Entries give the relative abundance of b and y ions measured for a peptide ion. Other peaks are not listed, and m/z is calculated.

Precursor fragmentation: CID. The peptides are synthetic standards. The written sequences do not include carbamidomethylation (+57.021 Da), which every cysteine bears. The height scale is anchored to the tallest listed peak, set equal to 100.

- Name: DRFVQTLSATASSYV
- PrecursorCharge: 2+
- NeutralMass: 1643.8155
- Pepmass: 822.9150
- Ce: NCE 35
          Peak m/z Relative intensity         assignment
          860.4625                100                 b7
         1018.5316                 82                 b9
          785.3676                 56                 y8
         1190.6165                 51                b11
         1119.5793                 48                b10
          627.2985                 43                 y6
          698.3356                 35                 y7
          764.3755                 34              b14^2
          646.3307                 32                 b5
          947.4945                 29                 b8
         1364.6804                 26                b13
          747.3784                 22                 b6
         1277.6484                 21                b12
          526.2507                 14                 y5
          518.2722                 13                 b4
         1127.5579                 13                y11
          455.2137                 12                 y4
          999.4993                 12                y10
          281.1496                 12                 y2
          682.8439                 11              b13^2
          595.8118                  9              b11^2
          898.4517                  9                 y9
          639.3279                  8              b12^2
          474.2509                  5               b8^2
          368.1816                  5                 y3
          560.2933                  5              b10^2
          419.2037                  4                 b3
          765.4016                  4              y14^2
         1373.6947                  2                y13
          272.1353                  1                 b2
         1226.6263                  1                y12
         1527.7438                  1                b14
         1529.7958                  1                y14

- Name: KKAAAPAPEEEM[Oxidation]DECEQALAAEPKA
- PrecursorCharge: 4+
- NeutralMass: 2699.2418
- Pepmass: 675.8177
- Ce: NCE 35
          Peak m/z Relative intensity         assignment
         1001.4301                100              b18^2
          586.3195                 95                 y6
          515.2824                 65                 y5
          753.0085                 52              b21^3
          699.4036                 48                 y7
          644.2767                 45              b17^3
          796.0228                 31              b22^3
          705.6505                 29              b19^3
          965.9115                 27              b17^2
          638.3984                 25                 b7
         1057.9720                 24              b19^2
          315.2027                 21                 y3
          770.4407                 21                 y8
          444.2453                 15                 y4
          901.8822                 15              b16^2
          871.0720                 15              b24^3
          601.5906                 11              b16^3
         1093.4906                 11              b20^2
          658.8112                  9              y12^2
          837.3609                  8              b15^2
          350.2054                  8               y7^2
          667.9558                  7              b18^3
          319.7029                  7               b7^2
          757.3456                  6              b14^2
          470.3085                  6                 b5
         1193.5305                  4              b22^2
          635.3108                  4              b12^2
          993.5364                  4                b10
         1129.0092                  4              b21^2
          293.6634                  3               y6^2
          898.4993                  3                 y9
          692.8243                  3              b13^2
          497.2718                  3              b10^2
          385.7240                  3               y8^2
         1031.9326                  2              y18^2
          567.3613                  2                 b6
          561.7931                  2              b11^2
          558.5764                  2              b15^3
          449.7533                  2               y9^2
          505.2328                  2              b14^3
          258.1448                  2               y5^2
          594.2899                  1              y11^2
          828.3737                  1              b23^3
          514.2745                  1              y10^2
         1027.5419                  1                y10
          218.1499                  1                 y2
          399.2714                  1                 b4
          918.8849                  1              y16^2
          716.3246                  1              y13^2
          864.4938                  1                 b9
          368.2292                  1               b8^2
          983.4062                  1              y17^2
         1067.4512                  1              y19^2
          854.3636                  1              y15^2
          245.8219                  1               b8^3
         1187.5725                  1                y11
          284.1843                  1               b6^2
          735.4512                  1                 b8
          235.6579                  1               b5^2
          374.8645                  1              b11^3
          222.6263                  1               y4^2
          432.7505                  1               b9^2
          200.1394                  1               b4^2
          328.2343                  1                 b3
         1115.9775                  1              y20^2
          213.4710                  1               b7^3
         1122.5790                  1                b11
         1242.0569                  1              b23^2
         1151.4961                  1              y21^2
          257.1972                  1                 b2
          288.8361                  1               b9^3
         1316.6151                  1                y12
         1431.6421                  1                y13
         1269.6144                  1                b12
         1306.1044                  1              b24^2

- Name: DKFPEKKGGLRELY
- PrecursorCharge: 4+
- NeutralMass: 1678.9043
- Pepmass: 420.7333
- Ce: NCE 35
          Peak m/z Relative intensity         assignment
          500.2841                100              b13^3
          628.8591                 19              b11^2
          462.5894                 14              b12^3
          182.0812                 13                 y1
          479.6014                  4              y12^3
          375.7109                  4               y6^2
          532.3166                  3               y9^2
          488.2504                  3                 b4
          391.1976                  3                 b3
          244.1292                  3                 b2
          522.2997                  2              y13^3
          468.2691                  2               y8^2
          617.2930                  2                 b5
          355.2135                  2               y9^3
          347.2001                  2               y5^2
          373.1976                  2               b6^2
          645.3643                  1              y11^2
          437.2451                  1               b7^2
          580.3090                  1                 y4
          430.5786                  1              y11^3
          295.1652                  1                 y2
          693.3804                  1              b12^2
          693.3930                  1                 y5
          424.2078                  1                 y3
          596.8379                  1              y10^2
          398.2277                  1              y10^3
          745.3879                  1                 b6
          718.8984                  1              y12^2
          309.1501                  1               b5^2
          329.8468                  1               b9^3
          404.2216                  1               y7^2
          807.4359                  1                 y7
          367.5415                  1              b10^3
          550.8086                  1              b10^2
          291.8325                  1               b7^3
          750.4145                  1                 y6
          249.1342                  1               b6^3
          935.5309                  1                 y8
          290.6581                  1               y4^2
          196.1024                  1               b3^2
          419.5752                  1              b11^3

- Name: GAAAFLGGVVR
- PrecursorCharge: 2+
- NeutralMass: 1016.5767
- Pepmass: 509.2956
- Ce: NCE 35
          Peak m/z Relative intensity         assignment
          487.2987                100                 y5
          531.2925                 61                 b6
          747.4512                 45                 y7
          600.3828                 45                 y6
          430.2773                 29                 y4
          418.2085                 28                 b5
          588.3140                 20                 b7
          445.2664                 15               y9^2
          271.1401                 14                 b4
          274.1874                 12                 y2
          744.4039                 11                 b9
          843.4723                  9                b10
          818.4883                  9                 y8
          373.2558                  8                 y3
          200.1030                  6                 b3
          175.1190                  5                 y1
          645.3355                  4                 b8
          374.2292                  3               y7^2
          889.5254                  3                 y9
          409.7478                  2               y8^2
          480.7849                  1              y10^2
          244.1530                  1               y5^2
          300.6950                  1               y6^2